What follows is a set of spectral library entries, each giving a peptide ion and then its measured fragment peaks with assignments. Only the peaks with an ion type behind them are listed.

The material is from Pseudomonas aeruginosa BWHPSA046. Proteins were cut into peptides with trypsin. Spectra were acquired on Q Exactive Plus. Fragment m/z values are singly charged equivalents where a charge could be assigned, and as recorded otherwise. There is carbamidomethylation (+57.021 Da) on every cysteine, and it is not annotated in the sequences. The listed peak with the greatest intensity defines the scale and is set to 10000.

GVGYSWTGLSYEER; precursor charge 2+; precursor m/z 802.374
129.102|4838 a2,136.075|7112 imm(Y)
157.097|860 b2,159.078|885 internal TG
159.091|2998 imm(W),175.119|3623 y1
193.097|2318 internal GY-CO,214.119|2507 b3
221.092|1004 internal GY,570.765|678 y9^2+
596.263|638 y4,683.297|2192 y5
796.386|1519 y6,853.401|8583 y7
954.450|10000 y8,1140.537|7737 y9
1227.550|6843 y10,1447.643|1479 y12
Certainty: 99%